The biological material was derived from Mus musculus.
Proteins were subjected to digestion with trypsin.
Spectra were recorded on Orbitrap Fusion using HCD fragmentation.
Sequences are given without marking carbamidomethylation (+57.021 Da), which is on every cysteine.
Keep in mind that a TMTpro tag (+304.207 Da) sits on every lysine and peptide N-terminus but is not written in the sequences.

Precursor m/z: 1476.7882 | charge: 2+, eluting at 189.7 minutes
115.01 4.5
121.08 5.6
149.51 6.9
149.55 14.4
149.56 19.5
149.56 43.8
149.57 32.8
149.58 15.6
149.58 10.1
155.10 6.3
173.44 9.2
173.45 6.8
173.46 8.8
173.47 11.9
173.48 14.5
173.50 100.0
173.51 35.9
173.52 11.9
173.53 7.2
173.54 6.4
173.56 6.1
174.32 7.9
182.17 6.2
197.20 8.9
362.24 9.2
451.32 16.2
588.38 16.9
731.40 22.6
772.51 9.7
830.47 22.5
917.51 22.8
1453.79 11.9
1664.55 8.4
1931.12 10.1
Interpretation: GGPGSAVSPYPSFNVSSDVAALHK (probable, 90%)
Formula: C120[13C]14H208N30[15N]4O40; Monoisotopic mass: 2951.5638 Da; Mass error: -0.7 ppm; Intensity explained: 22%; Protein match: Annexin A1 (Anxa1, P10107); Species: Mus musculus
Labelled peaks: 362.24 is b1, 451.32 is y1, 588.38 is y2, 731.40 is b6, 772.51 is y4, 830.47 is b7, 917.51 is b8